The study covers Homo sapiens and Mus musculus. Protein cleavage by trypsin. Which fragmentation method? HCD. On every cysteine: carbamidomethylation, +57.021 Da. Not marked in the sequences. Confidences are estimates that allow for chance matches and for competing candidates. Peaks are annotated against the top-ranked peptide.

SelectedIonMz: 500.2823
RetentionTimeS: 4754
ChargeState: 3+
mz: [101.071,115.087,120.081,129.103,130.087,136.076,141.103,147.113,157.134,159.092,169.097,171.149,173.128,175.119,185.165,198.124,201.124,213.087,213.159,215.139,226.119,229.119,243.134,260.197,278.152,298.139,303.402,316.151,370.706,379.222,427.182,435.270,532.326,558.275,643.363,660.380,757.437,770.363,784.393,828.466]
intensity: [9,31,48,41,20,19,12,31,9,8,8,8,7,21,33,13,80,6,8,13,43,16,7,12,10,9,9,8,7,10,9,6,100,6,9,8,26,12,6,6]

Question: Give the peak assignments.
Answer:
- 175.12: y1+
- 435.27: y3+
- 532.33: y4+
- 660.38: y5+
- 757.44: y6+
- 379.22: y6++
- 828.47: y7+
- 243.13: b2+
- 558.28: b5+
- 643.36: y5-NH3+
- 370.71: y6-NH3++
- 427.18: b4-H2O+
- 215.14: a2+
- 298.14: internal DSL-H2O
- 316.15: internal DSL
- 101.07: Imm-Q
- 120.08: Imm-F

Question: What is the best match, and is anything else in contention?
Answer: LEDSLLAPQPFLR
P(correct): 99%
Could also be: none